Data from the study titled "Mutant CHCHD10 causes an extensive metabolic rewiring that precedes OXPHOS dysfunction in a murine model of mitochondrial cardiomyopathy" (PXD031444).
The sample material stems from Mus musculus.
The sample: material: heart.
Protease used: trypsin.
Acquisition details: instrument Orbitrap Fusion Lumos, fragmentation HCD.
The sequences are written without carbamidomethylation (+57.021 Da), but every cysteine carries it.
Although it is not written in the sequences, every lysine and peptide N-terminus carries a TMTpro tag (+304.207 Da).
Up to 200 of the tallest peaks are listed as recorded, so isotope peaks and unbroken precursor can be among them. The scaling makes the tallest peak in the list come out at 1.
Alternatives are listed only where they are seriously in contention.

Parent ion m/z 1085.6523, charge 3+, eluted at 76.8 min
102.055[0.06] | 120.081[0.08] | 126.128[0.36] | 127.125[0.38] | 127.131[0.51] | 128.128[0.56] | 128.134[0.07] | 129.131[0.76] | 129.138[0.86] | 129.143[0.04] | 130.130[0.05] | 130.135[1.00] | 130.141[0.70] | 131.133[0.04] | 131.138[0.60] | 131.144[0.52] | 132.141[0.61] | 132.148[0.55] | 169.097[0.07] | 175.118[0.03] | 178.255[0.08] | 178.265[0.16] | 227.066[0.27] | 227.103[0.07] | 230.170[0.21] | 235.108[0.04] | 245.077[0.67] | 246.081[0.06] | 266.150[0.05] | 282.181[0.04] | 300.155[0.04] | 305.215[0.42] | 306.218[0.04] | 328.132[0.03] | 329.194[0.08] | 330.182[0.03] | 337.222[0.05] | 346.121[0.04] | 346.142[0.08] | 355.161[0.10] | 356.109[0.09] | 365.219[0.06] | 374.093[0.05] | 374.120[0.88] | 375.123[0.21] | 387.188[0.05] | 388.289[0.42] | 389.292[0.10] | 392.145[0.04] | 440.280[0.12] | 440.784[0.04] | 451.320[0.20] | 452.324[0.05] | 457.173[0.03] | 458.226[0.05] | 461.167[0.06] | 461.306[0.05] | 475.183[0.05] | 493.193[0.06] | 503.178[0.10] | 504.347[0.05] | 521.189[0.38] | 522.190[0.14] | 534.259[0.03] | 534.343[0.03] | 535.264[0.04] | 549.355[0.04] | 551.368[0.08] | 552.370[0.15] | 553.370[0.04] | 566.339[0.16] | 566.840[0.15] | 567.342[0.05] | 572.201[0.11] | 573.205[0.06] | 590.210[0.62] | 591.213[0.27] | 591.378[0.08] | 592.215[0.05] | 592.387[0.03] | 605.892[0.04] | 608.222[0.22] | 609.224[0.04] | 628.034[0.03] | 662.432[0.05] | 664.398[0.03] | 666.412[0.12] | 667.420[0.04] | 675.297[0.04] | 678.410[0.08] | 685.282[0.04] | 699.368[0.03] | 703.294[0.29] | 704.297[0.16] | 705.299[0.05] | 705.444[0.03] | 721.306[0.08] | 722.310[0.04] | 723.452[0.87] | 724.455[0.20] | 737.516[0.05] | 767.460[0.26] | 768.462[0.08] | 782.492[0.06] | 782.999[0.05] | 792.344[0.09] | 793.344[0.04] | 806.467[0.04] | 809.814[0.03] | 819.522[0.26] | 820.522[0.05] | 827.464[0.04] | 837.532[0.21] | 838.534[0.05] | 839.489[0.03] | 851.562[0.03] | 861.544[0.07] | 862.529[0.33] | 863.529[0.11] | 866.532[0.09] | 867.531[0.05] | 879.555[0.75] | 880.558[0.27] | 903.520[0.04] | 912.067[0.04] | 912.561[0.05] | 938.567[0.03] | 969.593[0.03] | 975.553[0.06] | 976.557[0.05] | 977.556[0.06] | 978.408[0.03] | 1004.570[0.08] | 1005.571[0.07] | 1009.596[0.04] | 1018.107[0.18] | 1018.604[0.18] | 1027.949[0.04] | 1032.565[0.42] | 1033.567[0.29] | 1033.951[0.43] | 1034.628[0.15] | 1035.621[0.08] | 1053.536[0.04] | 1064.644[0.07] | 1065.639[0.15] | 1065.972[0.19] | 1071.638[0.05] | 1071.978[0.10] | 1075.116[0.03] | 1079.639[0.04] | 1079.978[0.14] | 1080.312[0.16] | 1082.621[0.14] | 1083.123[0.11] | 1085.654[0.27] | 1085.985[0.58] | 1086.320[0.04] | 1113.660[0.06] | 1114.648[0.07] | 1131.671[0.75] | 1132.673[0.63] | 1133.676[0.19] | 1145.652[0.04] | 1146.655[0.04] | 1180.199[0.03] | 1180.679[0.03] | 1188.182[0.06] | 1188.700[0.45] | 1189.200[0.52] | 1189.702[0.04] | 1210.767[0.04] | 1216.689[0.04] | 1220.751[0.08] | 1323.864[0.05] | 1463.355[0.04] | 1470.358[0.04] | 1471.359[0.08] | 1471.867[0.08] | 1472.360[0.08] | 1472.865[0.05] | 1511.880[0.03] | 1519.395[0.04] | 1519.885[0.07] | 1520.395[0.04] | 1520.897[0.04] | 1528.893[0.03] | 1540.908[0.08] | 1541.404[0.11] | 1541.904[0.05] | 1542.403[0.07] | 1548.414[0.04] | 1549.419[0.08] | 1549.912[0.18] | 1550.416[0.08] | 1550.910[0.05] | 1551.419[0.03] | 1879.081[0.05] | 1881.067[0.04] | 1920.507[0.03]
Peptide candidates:
* KNVFIIGATNRPDIIDPAILRPGR: probable, 90%
Formula: C135[13C]14H250N38[15N]4O38
Theoretical neutral mass: 3253.9272 Da
Matched intensity: 45%
Bond coverage: 11 of 23
Taxon: Mus musculus
Measured neutral mass: 3253.935 Da
Explained peaks:
m/z 120.08: immonium F
m/z 126.13: reporter ion
m/z 127.13: reporter ion
m/z 127.13: reporter ion
m/z 128.13: reporter ion
m/z 128.13: reporter ion
m/z 129.13: reporter ion
m/z 129.14: reporter ion
m/z 129.14: reporter ion
m/z 130.13: reporter ion
m/z 130.14: reporter ion
m/z 130.14: reporter ion
m/z 131.13: reporter ion
m/z 131.14: reporter ion
m/z 131.14: reporter ion
m/z 132.14: reporter ion
m/z 132.15: reporter ion
m/z 175.12: y1
m/z 305.22: cleaved tag
m/z 306.22: cleaved tag isotope
m/z 329.19: y3
m/z 440.28: y8²⁺
m/z 440.78: y8²⁺ isotope
m/z 549.36: b4²⁺
m/z 605.89: b5²⁺
m/z 662.43: b6²⁺
m/z 737.52: b1
m/z 782.49: y7
m/z 851.56: b2
m/z 862.53: y8-NH3
m/z 863.53: y8-NH3 isotope
m/z 879.56: y8
m/z 880.56: y8 isotope
m/z 912.07: b11²⁺
m/z 912.56: b11²⁺ isotope
m/z 977.56: y9-NH3
m/z 1009.60: b13-NH3²⁺
m/z 1018.11: b13²⁺
m/z 1018.60: b13²⁺ isotope
m/z 1065.64: b14-H2O²⁺
m/z 1079.64: y20²⁺
m/z 1079.98: precursor-NH3³⁺
m/z 1080.31: precursor-NH3³⁺ isotope
m/z 1085.65: precursor³⁺
m/z 1085.99: precursor³⁺ isotope
m/z 1086.32: precursor³⁺ 2nd isotope
m/z 1180.20: b16-NH3²⁺
m/z 1188.70: b16²⁺
m/z 1189.20: b16²⁺ isotope
m/z 1189.70: b16²⁺ 2nd isotope
m/z 1210.77: b5
m/z 1220.75: y11
m/z 1323.86: b6
m/z 1540.91: b23²⁺
m/z 1541.40: b23²⁺ isotope
m/z 1541.90: b23²⁺ 2nd isotope
m/z 1542.40: b23²⁺ 3rd isotope